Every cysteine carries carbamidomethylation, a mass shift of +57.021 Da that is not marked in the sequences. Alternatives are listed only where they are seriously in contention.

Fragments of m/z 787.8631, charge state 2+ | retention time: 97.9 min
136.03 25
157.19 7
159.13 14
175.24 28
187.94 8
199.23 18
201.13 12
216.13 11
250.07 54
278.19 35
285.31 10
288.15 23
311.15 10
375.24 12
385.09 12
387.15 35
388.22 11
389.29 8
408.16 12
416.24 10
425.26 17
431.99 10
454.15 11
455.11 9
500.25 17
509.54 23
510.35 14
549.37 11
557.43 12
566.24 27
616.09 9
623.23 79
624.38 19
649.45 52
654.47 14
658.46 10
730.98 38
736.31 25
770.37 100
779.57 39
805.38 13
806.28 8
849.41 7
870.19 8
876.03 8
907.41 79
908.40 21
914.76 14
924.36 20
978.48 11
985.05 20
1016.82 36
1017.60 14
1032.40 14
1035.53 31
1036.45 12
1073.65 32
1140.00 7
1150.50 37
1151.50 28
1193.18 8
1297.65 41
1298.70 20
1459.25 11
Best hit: NYFDQHFGPFFR - high, 99%
Monoisotopic mass: 1573.7102 Da
Bonds covered: 8 of 11
Protein: NPC intracellular cholesterol transporter 1 isoform X1 (npc1, A0A2R8Q2J0)
Location: 396-407
Precursor neutral mass: 1573.712 Da
Fragment assignments: 770.37 -> y6, 907.41 -> y7, 623.23 -> y5, 250.07 -> a2, 649.45 -> y10^2, 1297.65 -> y10, 730.98 -> y11^2, 1150.50 -> y9, 278.19 -> b2, 1035.53 -> y8, 1151.50 -> y9+i, 566.24 -> y4, 136.03 -> imm Y, 908.40 -> y7+i, 1298.70 -> y10+i, 924.36 -> a7, 624.38 -> y5+i, 425.26 -> b3, 805.38 -> b6, 408.16 -> b3-NH3, 1036.45 -> y8+i, 454.15 -> y7^2, 806.28 -> b6+i, 157.19 -> y1-H2O

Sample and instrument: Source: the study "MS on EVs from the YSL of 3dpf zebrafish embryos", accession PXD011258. Organism(s): Danio rerio. Recorded for this sample: material: extracellular vesicles. The protease used was trypsin. The mass spectrometer used was LTQ Orbitrap, with HCD as the fragmentation method. MS2 resolution: low (0.5 m/z tolerance).